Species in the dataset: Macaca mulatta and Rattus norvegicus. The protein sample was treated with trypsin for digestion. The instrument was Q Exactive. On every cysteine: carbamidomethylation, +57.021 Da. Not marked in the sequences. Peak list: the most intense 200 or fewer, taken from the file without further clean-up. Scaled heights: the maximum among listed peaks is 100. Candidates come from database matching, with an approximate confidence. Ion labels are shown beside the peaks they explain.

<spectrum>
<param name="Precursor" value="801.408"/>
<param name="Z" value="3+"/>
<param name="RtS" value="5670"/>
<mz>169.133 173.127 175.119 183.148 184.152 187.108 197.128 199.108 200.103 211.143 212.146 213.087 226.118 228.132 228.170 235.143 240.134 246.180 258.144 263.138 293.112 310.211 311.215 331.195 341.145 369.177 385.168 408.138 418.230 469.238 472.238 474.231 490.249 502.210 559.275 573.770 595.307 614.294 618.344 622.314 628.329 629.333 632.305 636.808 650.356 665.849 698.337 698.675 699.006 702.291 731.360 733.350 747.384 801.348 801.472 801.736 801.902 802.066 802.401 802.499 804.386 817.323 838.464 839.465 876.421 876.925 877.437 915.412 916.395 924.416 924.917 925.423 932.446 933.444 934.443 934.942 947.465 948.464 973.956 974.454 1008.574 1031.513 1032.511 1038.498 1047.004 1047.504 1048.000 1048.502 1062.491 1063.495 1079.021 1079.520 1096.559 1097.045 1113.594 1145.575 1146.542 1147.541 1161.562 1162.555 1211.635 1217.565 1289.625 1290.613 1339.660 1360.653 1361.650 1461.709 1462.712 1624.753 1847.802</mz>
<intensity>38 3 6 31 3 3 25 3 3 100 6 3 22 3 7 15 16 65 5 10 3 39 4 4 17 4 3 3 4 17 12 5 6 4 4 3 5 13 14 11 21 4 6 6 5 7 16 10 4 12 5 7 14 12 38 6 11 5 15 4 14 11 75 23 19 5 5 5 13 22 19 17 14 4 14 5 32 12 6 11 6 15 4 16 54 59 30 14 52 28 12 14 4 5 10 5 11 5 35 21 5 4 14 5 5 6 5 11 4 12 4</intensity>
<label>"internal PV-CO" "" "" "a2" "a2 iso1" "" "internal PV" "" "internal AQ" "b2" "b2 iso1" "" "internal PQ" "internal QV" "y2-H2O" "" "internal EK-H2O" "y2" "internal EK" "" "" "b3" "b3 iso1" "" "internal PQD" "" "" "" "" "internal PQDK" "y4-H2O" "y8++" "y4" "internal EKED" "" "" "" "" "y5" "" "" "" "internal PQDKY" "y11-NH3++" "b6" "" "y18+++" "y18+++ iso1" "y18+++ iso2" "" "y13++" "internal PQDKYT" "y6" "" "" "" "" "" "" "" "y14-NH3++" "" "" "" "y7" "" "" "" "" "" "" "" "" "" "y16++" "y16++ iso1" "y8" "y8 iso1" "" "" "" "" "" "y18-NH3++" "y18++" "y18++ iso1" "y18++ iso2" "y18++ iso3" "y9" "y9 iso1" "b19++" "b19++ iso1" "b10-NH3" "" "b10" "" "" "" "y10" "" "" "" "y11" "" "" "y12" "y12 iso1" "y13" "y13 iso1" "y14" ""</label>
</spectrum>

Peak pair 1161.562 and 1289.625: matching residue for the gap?
The gap comes to 128.063. The residue that fits is glutamine (Q), residue mass 128.059.

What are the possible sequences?
IPVPQDKYTAQVDAEEKEDVK (very high, 99%)